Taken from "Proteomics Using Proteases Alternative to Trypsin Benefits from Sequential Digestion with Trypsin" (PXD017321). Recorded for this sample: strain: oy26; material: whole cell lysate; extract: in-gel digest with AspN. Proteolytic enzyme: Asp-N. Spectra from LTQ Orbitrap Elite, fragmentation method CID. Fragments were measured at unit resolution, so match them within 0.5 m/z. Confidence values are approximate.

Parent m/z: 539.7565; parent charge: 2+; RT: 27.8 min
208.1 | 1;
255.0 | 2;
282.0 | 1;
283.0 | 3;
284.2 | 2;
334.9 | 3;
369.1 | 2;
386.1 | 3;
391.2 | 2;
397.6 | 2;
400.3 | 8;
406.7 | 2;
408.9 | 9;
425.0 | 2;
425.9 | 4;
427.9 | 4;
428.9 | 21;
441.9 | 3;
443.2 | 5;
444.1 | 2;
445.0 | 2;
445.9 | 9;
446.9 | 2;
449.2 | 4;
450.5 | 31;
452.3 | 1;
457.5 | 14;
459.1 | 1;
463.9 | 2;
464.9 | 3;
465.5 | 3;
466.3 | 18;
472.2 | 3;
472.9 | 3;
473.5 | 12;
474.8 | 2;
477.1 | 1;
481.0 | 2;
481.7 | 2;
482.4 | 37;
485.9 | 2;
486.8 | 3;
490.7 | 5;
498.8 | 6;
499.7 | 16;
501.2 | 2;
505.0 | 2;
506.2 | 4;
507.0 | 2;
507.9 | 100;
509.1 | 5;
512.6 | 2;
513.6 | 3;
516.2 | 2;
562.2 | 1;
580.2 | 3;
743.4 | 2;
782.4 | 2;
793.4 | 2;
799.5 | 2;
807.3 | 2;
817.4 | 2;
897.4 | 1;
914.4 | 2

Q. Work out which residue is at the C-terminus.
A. That is methionine (M).

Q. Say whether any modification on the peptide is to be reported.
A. Yes, the following: oxidation on M9.

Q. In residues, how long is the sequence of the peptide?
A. It has 9 residues.

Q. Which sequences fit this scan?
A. DRNLGSRNM(+15.99) (99%)

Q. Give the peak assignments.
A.
- b3, 386.1
- b8^2+, 457.5
- y8-18^2+, 473.5
- y8^2+, 482.4
- y4-17, 506.2
- y5, 580.2
- y7, 807.3

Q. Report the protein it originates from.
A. Heat shock protein homolog pss1 (pss1, O59838), residues 231 to 239.

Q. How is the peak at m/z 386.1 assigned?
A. m/z 386.1 is labelled b3, which refers to the first 3 residues (DRN), charge 1+.